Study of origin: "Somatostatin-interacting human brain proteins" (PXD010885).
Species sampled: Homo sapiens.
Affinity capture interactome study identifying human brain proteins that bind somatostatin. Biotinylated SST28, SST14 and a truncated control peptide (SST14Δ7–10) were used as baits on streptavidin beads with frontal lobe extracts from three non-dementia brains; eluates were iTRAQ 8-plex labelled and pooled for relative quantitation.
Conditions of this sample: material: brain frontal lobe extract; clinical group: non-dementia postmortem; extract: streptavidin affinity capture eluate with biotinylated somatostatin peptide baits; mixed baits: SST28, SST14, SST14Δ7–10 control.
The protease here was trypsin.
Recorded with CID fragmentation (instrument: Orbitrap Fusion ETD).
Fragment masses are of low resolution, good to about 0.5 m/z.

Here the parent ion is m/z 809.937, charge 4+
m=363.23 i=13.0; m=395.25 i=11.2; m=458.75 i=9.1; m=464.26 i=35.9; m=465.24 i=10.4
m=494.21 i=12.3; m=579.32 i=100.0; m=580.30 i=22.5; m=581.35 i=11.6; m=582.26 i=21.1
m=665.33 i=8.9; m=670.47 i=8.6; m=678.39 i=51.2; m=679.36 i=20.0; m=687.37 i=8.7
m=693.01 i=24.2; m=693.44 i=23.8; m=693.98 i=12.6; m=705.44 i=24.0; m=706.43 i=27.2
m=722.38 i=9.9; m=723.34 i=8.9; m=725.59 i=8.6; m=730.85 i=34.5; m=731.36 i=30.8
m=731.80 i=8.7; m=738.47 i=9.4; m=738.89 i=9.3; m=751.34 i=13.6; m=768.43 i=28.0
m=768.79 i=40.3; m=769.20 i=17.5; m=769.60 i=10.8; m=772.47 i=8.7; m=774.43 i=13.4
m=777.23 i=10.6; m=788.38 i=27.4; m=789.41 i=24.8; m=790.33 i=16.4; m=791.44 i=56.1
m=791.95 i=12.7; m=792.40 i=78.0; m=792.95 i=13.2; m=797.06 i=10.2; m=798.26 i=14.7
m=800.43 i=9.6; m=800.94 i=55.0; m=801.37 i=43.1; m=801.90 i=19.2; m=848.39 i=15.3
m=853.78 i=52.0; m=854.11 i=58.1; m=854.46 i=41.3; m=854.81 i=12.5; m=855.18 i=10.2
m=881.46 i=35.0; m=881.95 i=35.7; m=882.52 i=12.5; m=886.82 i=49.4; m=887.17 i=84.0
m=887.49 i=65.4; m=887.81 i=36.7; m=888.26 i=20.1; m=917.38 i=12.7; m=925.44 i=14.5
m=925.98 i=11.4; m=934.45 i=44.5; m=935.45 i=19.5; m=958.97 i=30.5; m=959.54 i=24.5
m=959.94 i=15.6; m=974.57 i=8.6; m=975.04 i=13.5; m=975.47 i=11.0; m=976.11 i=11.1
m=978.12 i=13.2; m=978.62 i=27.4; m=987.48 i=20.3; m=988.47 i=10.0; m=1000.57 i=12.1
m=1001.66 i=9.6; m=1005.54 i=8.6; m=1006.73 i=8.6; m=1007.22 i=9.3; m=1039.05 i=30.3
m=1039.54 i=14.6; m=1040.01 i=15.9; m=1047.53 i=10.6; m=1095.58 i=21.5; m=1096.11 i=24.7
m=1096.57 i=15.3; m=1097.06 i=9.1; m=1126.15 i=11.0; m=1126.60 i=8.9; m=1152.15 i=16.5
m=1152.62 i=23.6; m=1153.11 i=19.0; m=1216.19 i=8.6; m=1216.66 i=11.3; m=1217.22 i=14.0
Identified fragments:
363.23: y3
464.26: y4
579.32: y5
678.39: y6
934.45: y8
1047.53: y9
738.47: y12(2+)
987.48: b8
881.95: b12(2+)
974.57: b13(2+)
1039.05: b14(2+)
1095.58: b15(2+)
1152.15: b16(2+)
1216.19: b17(2+)
465.24: y4 isotope
580.30: y5 isotope
679.36: y6 isotope
935.45: y8 isotope
988.47: b8 isotope
Proposed sequence: FLEQQNQVLQTK[+304.2054]WELLQQVDTSTR [firm, 99%]
Formula: C136[13C]7H230N39[15N]O45 | Monoisotopic mass: 3235.7144 Da | Intensity explained: 22% | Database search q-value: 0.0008 | Precursor neutral mass: 3235.719 Da